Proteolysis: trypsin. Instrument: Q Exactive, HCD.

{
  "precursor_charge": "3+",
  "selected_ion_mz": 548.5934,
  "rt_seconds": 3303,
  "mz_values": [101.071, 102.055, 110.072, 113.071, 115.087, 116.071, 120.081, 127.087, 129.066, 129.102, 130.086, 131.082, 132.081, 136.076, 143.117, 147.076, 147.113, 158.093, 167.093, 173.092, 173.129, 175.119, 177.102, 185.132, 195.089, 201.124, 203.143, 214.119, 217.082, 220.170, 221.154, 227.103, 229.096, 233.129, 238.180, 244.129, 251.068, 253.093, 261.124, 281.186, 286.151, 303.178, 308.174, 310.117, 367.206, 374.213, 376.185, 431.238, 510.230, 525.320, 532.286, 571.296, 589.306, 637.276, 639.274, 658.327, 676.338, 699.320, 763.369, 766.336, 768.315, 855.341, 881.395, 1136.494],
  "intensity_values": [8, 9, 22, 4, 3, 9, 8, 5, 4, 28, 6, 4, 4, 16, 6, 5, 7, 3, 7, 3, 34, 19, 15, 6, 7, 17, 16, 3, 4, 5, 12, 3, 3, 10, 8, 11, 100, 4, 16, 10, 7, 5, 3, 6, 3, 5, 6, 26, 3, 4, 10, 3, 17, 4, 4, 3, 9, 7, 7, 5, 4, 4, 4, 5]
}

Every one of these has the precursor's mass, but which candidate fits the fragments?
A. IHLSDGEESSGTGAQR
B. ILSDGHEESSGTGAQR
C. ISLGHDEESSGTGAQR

ISLGHDEESSGTGAQR, labeled C. In terms of matched b and y ions, the counts are 9 for A, 9 for B and 12 for C.

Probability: 0.99
Fragment assignments: y(1) +R = 175.119, y(2) +Q = 303.178, y(3) +A = 374.213, y(4) +G = 431.238, y(5) +T = 532.286, y(6) +G = 589.306, y(7) +S = 676.338, y(8) +S = 763.369, y(11) +DEE = 1136.494, y(12)++ +H = 637.276, b(2) +IS = 201.124, b(8) = 881.395, y(1)-NH3 = 158.093, y(2)-NH3 = 286.151, y(6)-H2O = 571.296, y(7)-H2O = 658.327, a(2) = 173.129, int. LGH = 308.174, int. GHD = 310.117, immonium Q = 101.071, immonium E = 102.055, immonium H = 110.072